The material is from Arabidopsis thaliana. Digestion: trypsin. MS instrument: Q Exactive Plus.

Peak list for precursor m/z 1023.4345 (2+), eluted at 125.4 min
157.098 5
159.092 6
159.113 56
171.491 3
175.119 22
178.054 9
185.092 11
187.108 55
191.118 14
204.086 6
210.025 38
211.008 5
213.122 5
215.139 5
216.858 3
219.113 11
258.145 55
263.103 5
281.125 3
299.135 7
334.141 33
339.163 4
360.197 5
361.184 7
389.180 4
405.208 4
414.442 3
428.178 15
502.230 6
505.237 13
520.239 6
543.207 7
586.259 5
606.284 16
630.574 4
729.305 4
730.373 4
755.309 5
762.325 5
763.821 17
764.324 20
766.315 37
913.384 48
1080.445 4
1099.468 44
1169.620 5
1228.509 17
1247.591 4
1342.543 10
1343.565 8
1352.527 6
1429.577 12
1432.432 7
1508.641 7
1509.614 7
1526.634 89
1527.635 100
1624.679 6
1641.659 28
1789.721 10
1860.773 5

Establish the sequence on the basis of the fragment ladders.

The precursor's neutral mass is 2044.854 Da, given m/z 1023.4345 and charge 2+.

y ions, from the C-terminus, starting at water plus a proton (19.018):
y1 175.119: +156.101 = R
y? 361.184: +186.065 = a gap that could be W, or A + D, or E + G
y? 505.237: +144.053 = a gap that could be G + S
y? 606.284: +101.047 = T
y? 766.315: +160.031 = C(+57.02)
y? 913.384: +147.069 = F
y? 1099.468: +186.084 = W
y? 1228.509: +129.041 = E
y? 1342.543: +114.034 = N
y? 1429.577: +87.034 = S
y? 1526.634: +97.057 = P
y? 1641.659: +115.025 = D
MH+ - last y ion: 404.20 = residues not identified by this step

b fragments, read from the N-terminus, starting with one proton (1.007):
b2 187.108: +186.101 = a gap that could be S + V
b3 258.145: +71.037 = A
b5 520.239: +262.094 = a gap that could be D + F, or M + M

The complement of y 1641.659 lies 147.06 from b 258.145: F

Reading, N- to C-terminus: <186.101>AFDPSNEWFC(cam)T<144.053><186.065>R (unresolved stretches are given as masses).

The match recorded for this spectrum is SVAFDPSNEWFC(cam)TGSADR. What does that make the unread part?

SV weighs 186.100, for the gap of 186.101.
GS weighs 144.053, for the gap of 144.053.
AD weighs 186.064, for the gap of 186.065.
The whole peptide comes to 2044.859 Da, against 2044.854 measured.

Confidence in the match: almost certain, 99%
Peak assignments: internal-PS-CO at 157.10, immonium W at 159.09, a2 at 159.11, y1 at 175.12, internal-PS at 185.09, b2 at 187.11, internal-AF-CO at 191.12, internal-AF at 219.11, b3 at 258.15, internal-FD at 263.10, internal-PSN-H2O at 281.13, internal-PSN at 299.14, internal-AFD at 334.14, y3 at 361.18, internal-PSNE at 428.18, b5-H2O at 502.23, y5 at 505.24, b5 at 520.24, y6 at 606.28, y13-NH3++ at 755.31, y13++ at 763.82, y13++ iso1 at 764.32, y7 at 766.32, y8 at 913.38, y9 at 1099.47, y10 at 1228.51, y11 at 1342.54, y12 at 1429.58, y13-NH3 at 1509.61, y13 at 1526.63, y13 iso1 at 1527.64, y14 at 1641.66